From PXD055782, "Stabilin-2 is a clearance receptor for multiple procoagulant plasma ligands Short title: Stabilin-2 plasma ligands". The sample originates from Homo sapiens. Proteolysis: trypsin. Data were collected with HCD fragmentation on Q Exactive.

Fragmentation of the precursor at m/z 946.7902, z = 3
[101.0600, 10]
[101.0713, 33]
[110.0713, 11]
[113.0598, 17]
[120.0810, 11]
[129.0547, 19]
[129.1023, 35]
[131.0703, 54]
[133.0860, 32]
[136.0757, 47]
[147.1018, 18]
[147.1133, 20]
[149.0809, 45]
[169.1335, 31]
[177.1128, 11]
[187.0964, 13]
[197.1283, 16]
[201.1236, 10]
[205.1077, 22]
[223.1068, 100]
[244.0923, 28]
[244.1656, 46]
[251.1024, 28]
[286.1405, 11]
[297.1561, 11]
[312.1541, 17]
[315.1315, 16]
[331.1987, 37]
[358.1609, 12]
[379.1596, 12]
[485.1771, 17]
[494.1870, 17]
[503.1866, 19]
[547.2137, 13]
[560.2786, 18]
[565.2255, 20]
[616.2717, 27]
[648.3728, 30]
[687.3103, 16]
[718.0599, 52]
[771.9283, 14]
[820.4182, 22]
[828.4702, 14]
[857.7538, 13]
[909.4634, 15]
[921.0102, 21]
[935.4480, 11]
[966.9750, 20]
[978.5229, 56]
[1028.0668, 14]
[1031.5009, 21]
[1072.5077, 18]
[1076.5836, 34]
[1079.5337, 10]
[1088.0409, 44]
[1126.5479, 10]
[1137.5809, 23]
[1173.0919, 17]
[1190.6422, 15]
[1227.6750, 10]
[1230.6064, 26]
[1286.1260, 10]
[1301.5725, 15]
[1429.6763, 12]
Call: SYQDAVLEDIFKKNDHDGDGFISPK
Match probability: 99%
Mods: none; Elemental formula: C126H188N32O43; Calculated monoisotopic mass: 2837.3508 Da; Share of listed intensity explained: 54%; Bonds covered: 17 of 24; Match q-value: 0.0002; Protein: Peptidyl-prolyl cis-trans isomerase FKBP7 (FKBP7, Q9Y680); Residues: 188-212; Protein's organism: Homo sapiens; Order not fixed by the main ion series: S1-Y2, I10-K12, N14-D15, G18-D19, G20-I22
Fragment ions: 101.0713 = imm Q, 110.0713 = imm H, 120.0810 = imm F, 129.1023 = y(1)-H2O, 136.0757 = imm Y, 147.1133 = y(1), 201.1236 = internal IS, 223.1068 = a(2), 244.0923 = internal QD, 244.1656 = y(2), 251.1024 = b(2), 286.1405 = internal DAV, 315.1315 = internal QDA, 331.1987 = y(3), 358.1609 = internal LED, 379.1596 = b(3), 494.1870 = b(4), 547.2137 = b(5)-H2O, 565.2255 = b(5), 648.3728 = y(6), 820.4182 = y(8), 909.4634 = y(16)++, 935.4480 = y(9), 966.9750 = y(17)++, 1031.5009 = y(18)++, 1072.5077 = y(10), 1079.5337 = y(19)-NH3++, 1088.0409 = y(19)++, 1137.5809 = y(20)++, 1173.0919 = y(21)++, 1230.6064 = y(22)++, 1286.1260 = y(23)-NH3++, 1301.5725 = y(12), 1429.6763 = y(13)